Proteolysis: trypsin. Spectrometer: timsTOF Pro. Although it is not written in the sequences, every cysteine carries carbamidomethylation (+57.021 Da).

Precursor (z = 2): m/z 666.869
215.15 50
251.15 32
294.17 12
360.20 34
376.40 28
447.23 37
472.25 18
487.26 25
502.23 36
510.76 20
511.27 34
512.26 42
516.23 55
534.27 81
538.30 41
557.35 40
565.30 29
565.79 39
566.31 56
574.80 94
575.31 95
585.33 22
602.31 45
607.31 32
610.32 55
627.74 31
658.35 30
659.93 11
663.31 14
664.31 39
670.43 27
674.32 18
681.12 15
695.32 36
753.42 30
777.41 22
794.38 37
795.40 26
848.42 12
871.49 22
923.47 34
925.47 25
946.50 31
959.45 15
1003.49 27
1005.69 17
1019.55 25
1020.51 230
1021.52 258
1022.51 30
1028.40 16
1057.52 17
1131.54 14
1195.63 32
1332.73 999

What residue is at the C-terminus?
Residue: arginine (R).

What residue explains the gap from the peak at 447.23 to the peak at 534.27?
Between the peaks lies a gap of 87.04, matching serine (S), for which the residue mass is 87.03.

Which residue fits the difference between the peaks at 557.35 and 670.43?
The interval measures 113.08 and matches leucine or isoleucine (L/I), residue mass 113.08.

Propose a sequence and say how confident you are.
{"LAKPFLESSGQR": "high, 99%"}

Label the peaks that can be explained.
y3 (360.20); y4 (447.23); y5 (534.27); y6 (663.31); y8 (923.47); y9 (1020.51); y9^2+ (510.76); y10^2+ (574.80); y11^2+ (610.32); b5 (557.35); b6 (670.43); y9-17 (1003.49); y10-18^2+ (565.79); parent-17^2+ (658.35); parent (1332.73); internal PFLE (487.26); y10^2+ iso1 (575.31)

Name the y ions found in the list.
y3, y4, y5, y6, y8, y9, y10 and y11.

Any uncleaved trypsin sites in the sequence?
None.